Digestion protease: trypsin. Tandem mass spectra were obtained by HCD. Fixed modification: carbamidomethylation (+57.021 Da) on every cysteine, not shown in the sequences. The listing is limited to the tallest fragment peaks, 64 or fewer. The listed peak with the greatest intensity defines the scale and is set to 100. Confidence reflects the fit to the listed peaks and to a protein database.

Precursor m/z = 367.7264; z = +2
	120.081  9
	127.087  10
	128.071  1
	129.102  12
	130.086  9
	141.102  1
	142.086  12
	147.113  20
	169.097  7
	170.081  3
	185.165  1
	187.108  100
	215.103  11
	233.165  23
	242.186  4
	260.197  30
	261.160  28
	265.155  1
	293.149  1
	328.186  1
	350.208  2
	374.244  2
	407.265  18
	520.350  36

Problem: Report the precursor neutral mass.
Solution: Subtract 1.00728 from the m/z and multiply the result by 2: 733.438 Da.

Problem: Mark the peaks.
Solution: 187.108 a2+ | 520.350 y4+ | 260.197 y2+ | 261.160 internal-LF | 233.165 internal-LF-CO | 147.113 y1+ | 407.265 y3+ | 129.102 y1-H2O+ | 215.103 b2+ | 120.081 imm F | 130.086 y1-NH3+ | 242.186 y2-H2O+ | 374.244 internal-LFL | 328.186 b3+

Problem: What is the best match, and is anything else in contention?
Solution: DVLFLK - highly likely

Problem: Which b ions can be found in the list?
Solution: b2 and b3.